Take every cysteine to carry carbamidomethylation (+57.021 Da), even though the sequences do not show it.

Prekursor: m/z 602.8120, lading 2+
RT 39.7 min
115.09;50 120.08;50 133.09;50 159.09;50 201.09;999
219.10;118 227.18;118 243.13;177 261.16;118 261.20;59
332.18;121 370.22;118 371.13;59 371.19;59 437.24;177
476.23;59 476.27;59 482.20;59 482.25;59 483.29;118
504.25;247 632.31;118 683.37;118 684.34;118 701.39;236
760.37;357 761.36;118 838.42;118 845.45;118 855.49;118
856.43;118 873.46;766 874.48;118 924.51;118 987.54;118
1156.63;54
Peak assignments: 219.10 -> y2, 332.18 -> y3, 701.39 -> y6, 504.25 -> b5, 632.31 -> b6, 760.37 -> b7, 873.46 -> b8, 201.09 -> y2-H2O, 683.37 -> y6-H2O, 856.43 -> b8-NH3, 227.18 -> int(LI), 243.13 -> int(IE), 120.08 -> imm(F)
First choice: AGDFLQQLIEA
Assignment confidence: 90%
Alternatives: none found
Molecular formula: C54H85N13O18; Monoisotopic mass: 1203.6136 Da; Matched intensity: 63%; Bonds covered: 5 of 10; Residues whose order the peaks leave open: A1-L5, E10-A11

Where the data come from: Experimental condition: organism: Schwanniomyces etchellsii; strain: CECT 11406; material: yeast cells. Peptides were produced with trypsin as the protease. The experiment used TripleTOF 6600+ as its mass spectrometer.